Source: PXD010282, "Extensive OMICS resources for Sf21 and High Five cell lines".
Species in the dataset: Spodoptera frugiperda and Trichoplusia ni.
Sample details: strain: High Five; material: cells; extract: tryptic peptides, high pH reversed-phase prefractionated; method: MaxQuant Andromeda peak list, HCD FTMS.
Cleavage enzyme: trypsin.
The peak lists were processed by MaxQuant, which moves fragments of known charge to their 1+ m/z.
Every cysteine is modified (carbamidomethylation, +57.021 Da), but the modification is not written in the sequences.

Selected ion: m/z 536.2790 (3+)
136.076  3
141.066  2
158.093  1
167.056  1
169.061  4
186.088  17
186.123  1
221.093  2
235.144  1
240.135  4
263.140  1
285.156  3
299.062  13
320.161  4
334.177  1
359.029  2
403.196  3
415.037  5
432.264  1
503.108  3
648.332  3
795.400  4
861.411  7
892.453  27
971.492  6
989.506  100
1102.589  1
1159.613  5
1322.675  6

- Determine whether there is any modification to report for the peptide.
  No modification to report.

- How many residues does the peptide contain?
  It contains 14 residues.

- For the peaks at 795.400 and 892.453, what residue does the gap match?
  The residue matching the gap of 97.053 is proline (P), residue mass 97.053.

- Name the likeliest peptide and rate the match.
  ANVYGLPPFTDREK (prob. 0.99)

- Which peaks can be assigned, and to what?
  [(648.332, "y(5)"), (795.400, "y(6)"), (892.453, "y(7)"), (989.506, "y(8)"), (1102.589, "y(9)"), (1159.613, "y(10)"), (1322.675, "y(11)"), (186.088, "b(2)"), (285.156, "b(3)"), (971.492, "y(8)-H2O"), (169.061, "b(2)-NH3"), (158.093, "a(2)"), (221.093, "YG internal"), (235.144, "VY-CO internal"), (263.140, "VY internal"), (320.161, "VYG internal"), (334.177, "YGL internal"), (136.076, "imm. Y")]